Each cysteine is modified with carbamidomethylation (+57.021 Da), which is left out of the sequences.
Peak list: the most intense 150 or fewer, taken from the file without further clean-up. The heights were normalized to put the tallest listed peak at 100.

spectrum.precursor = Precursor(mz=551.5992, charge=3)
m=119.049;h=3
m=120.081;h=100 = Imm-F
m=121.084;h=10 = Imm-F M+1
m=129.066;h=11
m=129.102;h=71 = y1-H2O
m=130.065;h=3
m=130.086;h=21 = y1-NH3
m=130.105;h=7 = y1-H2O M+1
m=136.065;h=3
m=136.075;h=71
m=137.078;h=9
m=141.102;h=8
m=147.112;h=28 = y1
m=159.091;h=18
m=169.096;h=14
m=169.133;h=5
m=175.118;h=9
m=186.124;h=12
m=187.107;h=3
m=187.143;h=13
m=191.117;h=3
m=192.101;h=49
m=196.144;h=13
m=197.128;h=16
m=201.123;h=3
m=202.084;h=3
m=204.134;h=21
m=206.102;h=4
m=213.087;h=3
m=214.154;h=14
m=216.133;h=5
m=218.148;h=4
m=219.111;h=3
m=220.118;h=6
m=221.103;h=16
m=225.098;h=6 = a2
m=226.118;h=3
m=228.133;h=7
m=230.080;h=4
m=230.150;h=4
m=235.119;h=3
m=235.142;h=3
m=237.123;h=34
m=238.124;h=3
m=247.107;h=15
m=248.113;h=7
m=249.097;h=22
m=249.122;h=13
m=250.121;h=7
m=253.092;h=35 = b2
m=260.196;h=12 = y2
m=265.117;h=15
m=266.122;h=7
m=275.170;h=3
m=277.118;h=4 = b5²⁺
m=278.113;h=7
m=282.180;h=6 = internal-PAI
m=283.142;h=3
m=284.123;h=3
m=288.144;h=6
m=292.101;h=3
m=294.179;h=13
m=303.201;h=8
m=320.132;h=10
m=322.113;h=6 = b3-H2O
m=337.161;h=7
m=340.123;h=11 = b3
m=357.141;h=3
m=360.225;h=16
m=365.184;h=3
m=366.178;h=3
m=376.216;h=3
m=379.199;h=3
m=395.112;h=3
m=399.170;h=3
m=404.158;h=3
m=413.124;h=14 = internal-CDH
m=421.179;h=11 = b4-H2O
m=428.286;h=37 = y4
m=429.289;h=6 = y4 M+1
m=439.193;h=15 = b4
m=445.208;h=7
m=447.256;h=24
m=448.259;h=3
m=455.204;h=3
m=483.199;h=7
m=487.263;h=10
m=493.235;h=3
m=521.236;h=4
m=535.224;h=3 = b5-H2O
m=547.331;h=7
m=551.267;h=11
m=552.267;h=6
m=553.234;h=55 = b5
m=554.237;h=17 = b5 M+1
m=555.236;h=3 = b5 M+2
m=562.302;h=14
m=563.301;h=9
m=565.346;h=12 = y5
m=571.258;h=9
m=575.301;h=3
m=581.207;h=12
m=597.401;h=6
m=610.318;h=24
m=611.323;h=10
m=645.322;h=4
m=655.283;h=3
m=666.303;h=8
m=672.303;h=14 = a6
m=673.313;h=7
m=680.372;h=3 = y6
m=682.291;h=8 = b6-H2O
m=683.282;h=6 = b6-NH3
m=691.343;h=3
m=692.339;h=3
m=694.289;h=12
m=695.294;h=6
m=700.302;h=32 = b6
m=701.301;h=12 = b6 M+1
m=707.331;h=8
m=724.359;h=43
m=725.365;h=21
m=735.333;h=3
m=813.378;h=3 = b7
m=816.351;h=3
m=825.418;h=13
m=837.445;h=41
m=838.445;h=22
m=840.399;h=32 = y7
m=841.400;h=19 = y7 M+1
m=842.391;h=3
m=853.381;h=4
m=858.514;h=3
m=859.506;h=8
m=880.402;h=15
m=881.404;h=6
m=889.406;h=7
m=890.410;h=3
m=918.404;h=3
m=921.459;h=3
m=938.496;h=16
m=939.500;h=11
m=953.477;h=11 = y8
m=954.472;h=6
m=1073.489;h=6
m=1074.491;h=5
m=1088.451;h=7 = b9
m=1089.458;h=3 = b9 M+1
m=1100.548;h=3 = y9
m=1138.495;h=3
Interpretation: HDSVNFICDHPAIK (high, 99%)
Modified residues: only the fixed ones
Chemical formula: C72H109N21O22S
Mass error: -1.2 ppm
Intensity explained: 38%
Precursor neutral mass: 1651.776 Da
Residues the ladder does not order: H1-D2, P11-A12

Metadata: Species of origin: Mytilus edulis. The sample: material: digestive gland mitochondria; extract: phosphoprotein enrichment; treatment: normoxic control. Protein cleavage by trypsin. Recorded on Q Exactive.